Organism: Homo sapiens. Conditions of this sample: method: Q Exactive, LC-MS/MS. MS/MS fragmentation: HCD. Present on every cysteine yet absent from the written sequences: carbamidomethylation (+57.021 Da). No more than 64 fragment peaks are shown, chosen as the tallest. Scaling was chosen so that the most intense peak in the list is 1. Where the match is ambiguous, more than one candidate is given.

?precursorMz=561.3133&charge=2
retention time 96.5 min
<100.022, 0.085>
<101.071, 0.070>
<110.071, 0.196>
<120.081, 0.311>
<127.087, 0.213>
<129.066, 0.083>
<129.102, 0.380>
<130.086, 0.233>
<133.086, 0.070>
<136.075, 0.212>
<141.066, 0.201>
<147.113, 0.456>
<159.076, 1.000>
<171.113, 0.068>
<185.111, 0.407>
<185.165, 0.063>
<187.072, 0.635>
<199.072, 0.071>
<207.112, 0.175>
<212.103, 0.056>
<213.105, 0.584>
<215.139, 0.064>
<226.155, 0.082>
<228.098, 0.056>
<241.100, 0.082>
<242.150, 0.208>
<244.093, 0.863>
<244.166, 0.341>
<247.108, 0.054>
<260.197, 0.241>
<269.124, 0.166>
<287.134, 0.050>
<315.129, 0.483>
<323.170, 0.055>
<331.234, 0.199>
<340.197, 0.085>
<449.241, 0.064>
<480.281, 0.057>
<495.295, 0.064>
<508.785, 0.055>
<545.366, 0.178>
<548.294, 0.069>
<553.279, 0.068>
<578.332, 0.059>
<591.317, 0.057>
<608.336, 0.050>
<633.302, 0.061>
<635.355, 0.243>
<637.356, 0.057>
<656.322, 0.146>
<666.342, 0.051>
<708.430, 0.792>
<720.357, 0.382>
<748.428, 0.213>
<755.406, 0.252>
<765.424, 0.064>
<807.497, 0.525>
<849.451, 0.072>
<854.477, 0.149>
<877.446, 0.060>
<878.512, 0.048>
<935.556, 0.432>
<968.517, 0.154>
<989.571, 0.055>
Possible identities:
* DAGAVYTLALK (very strong)
Formula: C51H84N12O16
Calculated mass: 1120.6128 Da
Precursor mass error: -0.7 ppm
Backbone bonds with an ion: 8 of 10
From protein: Cytosolic 10-formyltetrahydrofolate dehydrogenase (ALDH1L1, O75891)
Protein positions: 510-520
Protein's organism: Homo sapiens
Precursor neutral mass: 1120.612 Da
Order not fixed by the main ion series: D1-A2, T7-L8
Annotated peaks: a2 (159.076), b3 (244.093), y6 (708.430), b2 (187.072), y7 (807.497), b4 (315.129), y1 (147.113), y9 (935.556), y1-H2O (129.102), y2 (260.197), y1-NH3 (130.086), Y immonium (136.075), y3 (331.234), y5 (545.366), int AG (129.066), int AG-CO (101.071), int AV (171.113), int TL (215.139), int YTLA (449.241), y10-NH3 (989.571), a4 (287.134)